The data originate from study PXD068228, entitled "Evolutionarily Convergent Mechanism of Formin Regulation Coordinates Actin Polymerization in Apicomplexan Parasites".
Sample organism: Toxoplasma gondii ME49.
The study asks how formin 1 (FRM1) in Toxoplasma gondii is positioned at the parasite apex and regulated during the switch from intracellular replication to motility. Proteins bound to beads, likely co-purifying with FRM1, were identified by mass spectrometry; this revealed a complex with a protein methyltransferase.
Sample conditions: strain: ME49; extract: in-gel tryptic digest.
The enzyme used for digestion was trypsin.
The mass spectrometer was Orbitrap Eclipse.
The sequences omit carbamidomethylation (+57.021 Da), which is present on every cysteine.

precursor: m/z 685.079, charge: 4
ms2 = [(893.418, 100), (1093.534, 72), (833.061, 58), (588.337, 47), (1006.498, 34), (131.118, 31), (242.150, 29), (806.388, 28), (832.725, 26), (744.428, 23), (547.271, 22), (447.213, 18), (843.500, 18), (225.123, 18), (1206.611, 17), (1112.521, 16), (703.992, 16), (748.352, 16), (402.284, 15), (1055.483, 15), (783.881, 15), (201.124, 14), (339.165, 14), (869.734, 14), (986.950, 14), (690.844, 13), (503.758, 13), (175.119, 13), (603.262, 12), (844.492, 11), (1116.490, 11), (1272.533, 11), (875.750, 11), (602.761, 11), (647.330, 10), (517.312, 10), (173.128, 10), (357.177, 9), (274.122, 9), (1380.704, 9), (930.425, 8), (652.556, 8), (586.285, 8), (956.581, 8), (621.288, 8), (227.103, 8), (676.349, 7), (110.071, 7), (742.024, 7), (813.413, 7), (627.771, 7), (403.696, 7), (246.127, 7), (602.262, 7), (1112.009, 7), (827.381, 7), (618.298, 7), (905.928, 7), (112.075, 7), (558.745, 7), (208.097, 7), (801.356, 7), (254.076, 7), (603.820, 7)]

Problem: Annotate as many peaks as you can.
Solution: 110.071 [immonium H] | 173.128 [internal SL-CO] | 175.119 [y1] | 201.124 [internal SL] | 225.123 [b2-NH3] | 242.150 [b2] | 246.127 [internal CI-CO] | 274.122 [internal CI] | 402.284 [y3] | 403.696 [y6^2] | 447.213 [y7^2] | 503.758 [y8^2] | 517.312 [y4] | 547.271 [y9^2] | 586.285 [b9^2] | 603.820 [y10^2] | 647.330 [y11^2] | 690.844 [y12^2] | 703.992 [y18^3] | 748.352 [y13^2] | 783.881 [y14^2] | 806.388 [y6] | 832.725 [y21^3] | 833.061 [y21^3 iso1] | 893.418 [y7] | 986.950 [y17^2] | 1006.498 [y8] | 1055.483 [y18^2] | 1093.534 [y9] | 1206.611 [y10]

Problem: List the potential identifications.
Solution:
  LQCILHYNEADSSLSISCEDKVR [very high]

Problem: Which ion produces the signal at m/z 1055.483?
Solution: Assignment for m/z 1055.483: y18^2, i.e. the last 18 residues (HYNEADSSLSISCEDKVR), charge 2+.